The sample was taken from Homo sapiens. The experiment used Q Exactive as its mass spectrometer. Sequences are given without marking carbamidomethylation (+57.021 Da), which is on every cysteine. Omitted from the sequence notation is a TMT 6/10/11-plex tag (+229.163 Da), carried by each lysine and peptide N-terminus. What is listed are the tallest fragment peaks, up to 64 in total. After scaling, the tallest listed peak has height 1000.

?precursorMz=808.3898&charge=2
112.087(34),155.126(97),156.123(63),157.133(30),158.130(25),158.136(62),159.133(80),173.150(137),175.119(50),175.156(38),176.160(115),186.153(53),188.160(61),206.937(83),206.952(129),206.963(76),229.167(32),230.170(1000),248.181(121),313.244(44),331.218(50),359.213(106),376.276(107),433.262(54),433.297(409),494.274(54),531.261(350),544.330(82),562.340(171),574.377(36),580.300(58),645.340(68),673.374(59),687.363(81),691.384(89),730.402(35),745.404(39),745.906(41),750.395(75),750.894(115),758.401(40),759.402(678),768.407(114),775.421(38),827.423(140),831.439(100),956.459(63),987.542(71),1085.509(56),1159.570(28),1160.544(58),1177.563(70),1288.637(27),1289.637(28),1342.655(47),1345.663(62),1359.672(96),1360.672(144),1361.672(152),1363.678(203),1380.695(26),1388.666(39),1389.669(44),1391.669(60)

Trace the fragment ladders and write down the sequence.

The 2+ precursor at m/z 808.3898 corresponds to a neutral mass of 1614.765 Da.

For the y series, read from the C-terminus and start from water plus a proton (19.018):
y1 376.276: +357.258 = K(+229.16)
y2 433.297: +57.021 = G
y3 562.340: +129.043 = E
y4 691.384: +129.044 = E
y? 1085.509: +394.125 = a stretch that the mass alone does not identify
Subtract the last y ion from the whole peptide (MH+): 530.26 = a gap, perhaps D + W, after taking off the terminal +229.16

For the b series, read from the N-terminus and start from a proton (1.007):
b1 359.213: +358.206 = E with the terminal +229.16
b3 531.261: +172.048 = a gap, perhaps D + G
b4 687.363: +156.102 = R
b5 758.401: +71.038 = A

Given the precursor mass, the b ion at 758.401 and the y ion at 691.384 break bonds that are 166.99 apart: S(+79.97)

Together the steps give E(172.048 Da)RAS(ph)EEGK, with each open stretch written as its mass.

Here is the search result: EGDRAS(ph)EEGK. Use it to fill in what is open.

172.048: GD, 172.048 by calculation
The peptide's calculated mass is 1614.766 Da.

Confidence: near certain, 99%
Identified fragments: immonium R-NH3 (112.087), cleaved tag (230.170), a1 (331.218), b1 (359.213), y1 (376.276), y2 (433.297), y7-H3PO4 2+ (494.274), b3 (531.261), y3-H2O (544.330), y3 (562.340), y9-H3PO4 2+ (580.300), y4-H2O (673.374), b4 (687.363), y4 (691.384), a5 (730.402), b5 (758.401), p-H3PO4 2+ (759.402), b6-H3PO4 (827.423), y6-H3PO4 (831.439), b7-H3PO4 (956.459), y7-H3PO4 (987.542), y7 (1085.509)